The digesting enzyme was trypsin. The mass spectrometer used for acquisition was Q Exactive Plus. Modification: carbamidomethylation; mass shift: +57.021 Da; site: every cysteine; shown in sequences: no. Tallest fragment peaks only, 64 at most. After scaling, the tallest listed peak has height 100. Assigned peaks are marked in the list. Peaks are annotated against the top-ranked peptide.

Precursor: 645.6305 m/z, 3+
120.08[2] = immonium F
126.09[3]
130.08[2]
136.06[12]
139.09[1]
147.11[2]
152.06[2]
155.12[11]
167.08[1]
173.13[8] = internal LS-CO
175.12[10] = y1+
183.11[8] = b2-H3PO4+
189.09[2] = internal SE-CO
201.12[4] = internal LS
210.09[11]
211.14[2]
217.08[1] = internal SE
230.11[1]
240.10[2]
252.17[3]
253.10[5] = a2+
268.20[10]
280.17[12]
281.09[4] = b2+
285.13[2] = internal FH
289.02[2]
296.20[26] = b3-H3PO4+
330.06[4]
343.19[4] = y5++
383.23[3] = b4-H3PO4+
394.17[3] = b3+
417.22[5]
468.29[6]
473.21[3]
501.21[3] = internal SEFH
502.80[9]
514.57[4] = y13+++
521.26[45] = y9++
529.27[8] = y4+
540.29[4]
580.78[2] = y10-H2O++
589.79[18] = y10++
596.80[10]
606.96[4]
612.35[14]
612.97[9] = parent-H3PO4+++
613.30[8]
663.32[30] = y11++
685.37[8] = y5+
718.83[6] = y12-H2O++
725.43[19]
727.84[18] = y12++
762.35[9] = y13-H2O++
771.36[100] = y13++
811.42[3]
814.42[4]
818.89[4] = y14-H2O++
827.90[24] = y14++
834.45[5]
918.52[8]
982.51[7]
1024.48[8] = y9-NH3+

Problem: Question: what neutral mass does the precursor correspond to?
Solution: Subtract 1.00728 from the m/z and multiply the result by 3: 1933.870 Da.

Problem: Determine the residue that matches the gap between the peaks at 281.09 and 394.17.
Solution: Gap 113.08: leucine or isoleucine (L/I), residue mass 113.08.

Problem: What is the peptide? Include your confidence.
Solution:
#1 S(ph)LLSEFHPGSDRPQER - 99%